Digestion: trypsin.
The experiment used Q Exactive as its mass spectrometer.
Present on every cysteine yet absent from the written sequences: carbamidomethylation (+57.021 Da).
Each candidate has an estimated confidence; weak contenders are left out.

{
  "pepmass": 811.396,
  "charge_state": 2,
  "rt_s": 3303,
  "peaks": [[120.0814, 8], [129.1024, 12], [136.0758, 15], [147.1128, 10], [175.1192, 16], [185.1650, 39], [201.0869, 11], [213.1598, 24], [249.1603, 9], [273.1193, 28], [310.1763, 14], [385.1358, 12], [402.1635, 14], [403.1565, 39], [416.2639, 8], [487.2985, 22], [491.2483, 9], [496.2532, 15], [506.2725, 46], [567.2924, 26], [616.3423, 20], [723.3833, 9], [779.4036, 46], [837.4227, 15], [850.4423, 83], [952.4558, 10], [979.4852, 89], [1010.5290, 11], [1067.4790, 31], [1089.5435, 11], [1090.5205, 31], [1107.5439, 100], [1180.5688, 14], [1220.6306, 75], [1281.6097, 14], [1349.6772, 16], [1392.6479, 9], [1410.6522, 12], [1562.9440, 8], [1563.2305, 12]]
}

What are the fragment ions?
- 175.1192: y1 +R
- 416.2639: y3 +LQ
- 487.2985: y4 +A
- 616.3423: y5 +E
- 779.4036: y6 +Y
- 850.4423: y7 +A
- 979.4852: y8 +E
- 1107.5439: y9 +Q
- 1220.6306: y10 +L
- 1349.6772: y11 +E
- 273.1193: b3 +SNA
- 402.1635: b4 +E
- 1089.5435: y9-H2O
- 1090.5205: y9-NH3
- 385.1358: b4-NH3
- 201.0869: int(AE)
- 136.0758: imm. Y

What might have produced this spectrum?
SNAELQEAYEALQR [high]

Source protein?
Methyl-accepting chemotaxis protein signaling domain protein (TPHV1_220005, A0A0B7GYZ0, Treponema phagedenis), residues 431 to 444 (other genes whose proteins hold it: 1).

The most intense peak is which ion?
The signal at m/z 1107.5439 is annotated y9: the last 9 residues (QEAYEALQR), charge 1+.